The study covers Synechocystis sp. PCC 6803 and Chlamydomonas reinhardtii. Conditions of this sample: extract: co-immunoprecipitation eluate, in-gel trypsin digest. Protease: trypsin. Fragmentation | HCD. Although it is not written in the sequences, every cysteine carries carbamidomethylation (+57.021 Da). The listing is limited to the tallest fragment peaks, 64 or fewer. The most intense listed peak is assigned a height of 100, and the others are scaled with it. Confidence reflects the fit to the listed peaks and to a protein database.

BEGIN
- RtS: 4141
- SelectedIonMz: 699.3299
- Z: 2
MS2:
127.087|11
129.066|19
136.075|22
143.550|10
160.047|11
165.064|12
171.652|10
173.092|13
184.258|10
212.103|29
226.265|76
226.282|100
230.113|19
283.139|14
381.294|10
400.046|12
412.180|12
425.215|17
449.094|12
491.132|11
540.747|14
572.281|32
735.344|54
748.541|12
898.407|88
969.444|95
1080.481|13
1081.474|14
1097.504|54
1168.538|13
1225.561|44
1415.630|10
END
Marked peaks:
425.22  y3
572.28  y4
735.34  y5
898.41  y6
969.44  y7
1097.50  y8
1168.54  y9
1225.56  y10
173.09  b2
230.11  b3
1080.48  y8-NH3
212.10  b3-H2O
283.14  b4-H2O
412.18  b5-NH3
129.07  int(GA)
136.08  imm. Y
Suggested sequence: ATGAQAYYFSYR - 99%
PTMs: none
Chemical formula: C65H88N16O19
Calculated mass: 1396.6412 Da
Bonds covered: 8 of 11
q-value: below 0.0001
Residues the ladder does not order: A1-T2, S10-R12